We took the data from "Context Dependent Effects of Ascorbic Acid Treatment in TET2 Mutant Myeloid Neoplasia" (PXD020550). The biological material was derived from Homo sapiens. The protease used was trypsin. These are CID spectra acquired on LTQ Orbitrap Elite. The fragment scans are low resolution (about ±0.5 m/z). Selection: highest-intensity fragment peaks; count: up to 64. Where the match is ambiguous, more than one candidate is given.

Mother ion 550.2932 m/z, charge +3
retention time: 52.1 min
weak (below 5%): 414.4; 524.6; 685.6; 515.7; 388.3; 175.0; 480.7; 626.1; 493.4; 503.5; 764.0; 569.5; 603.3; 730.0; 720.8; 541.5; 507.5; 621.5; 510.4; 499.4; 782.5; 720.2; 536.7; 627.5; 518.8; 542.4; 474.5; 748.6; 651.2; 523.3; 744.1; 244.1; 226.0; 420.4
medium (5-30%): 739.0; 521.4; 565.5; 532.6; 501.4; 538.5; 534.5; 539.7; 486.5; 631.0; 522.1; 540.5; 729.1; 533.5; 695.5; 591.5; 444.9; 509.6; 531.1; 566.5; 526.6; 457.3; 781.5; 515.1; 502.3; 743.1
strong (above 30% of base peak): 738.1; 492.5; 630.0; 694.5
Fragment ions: 444.9 [y7++], 501.4 [y8++], 565.5 [y9++], 630.0 [y10++], 694.5 [y11++], 781.5 [y13++], 521.4 [y13+++], 492.5 [y12+++ or b13+++], 729.1 [b13-H2O++ or y12-H2O++], 738.1 [y12++ or b13++]
Peptide call: SSSEEKLLCLVRER (very strong)
Calculated monoisotopic mass: 1647.8614 Da
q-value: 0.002
Source protein: Methylcytosine dioxygenase TET2 (TET2, Q6N021)
Measured neutral mass: 1647.858 Da
Order not shown by the fragments: L8-R14